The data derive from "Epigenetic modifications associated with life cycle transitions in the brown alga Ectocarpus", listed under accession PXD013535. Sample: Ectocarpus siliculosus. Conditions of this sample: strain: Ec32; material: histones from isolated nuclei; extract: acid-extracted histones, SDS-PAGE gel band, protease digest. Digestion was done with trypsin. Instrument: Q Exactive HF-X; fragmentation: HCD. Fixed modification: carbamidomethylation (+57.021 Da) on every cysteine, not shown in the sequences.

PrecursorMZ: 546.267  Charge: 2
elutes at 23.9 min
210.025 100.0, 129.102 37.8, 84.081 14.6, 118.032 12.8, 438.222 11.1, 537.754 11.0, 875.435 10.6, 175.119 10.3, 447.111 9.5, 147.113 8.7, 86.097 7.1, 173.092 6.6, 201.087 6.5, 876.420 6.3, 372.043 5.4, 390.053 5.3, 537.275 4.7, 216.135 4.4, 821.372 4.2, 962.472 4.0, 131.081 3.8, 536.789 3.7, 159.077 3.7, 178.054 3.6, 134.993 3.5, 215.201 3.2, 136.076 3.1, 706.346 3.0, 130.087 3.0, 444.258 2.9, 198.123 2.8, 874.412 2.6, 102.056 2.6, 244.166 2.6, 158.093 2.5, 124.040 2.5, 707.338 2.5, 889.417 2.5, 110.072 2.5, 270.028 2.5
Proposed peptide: NRDEIASMR (prob. 90%)
Calculated mass: 1090.5189 Da; Intensity explained: 12%; Cleavages seen: 3 of 8; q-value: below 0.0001; Protein: pyruvate dehydrogenase (acetyl-transferring) (Pyruvate, D7FIP4); Position in protein: 255-263; Organism: Ectocarpus siliculosus; Measured neutral mass: 1090.519 Da; Order not fixed by the main ion series: N1-R2, E4-M8
Annotated peaks:
- 86.097: imm. L/I
- 102.056: imm. E
- 158.093: y(1)-NH3
- 175.119: y(1)
- 537.754: precursor-NH3^2+
- 706.346: y(6)
- 821.372: y(7)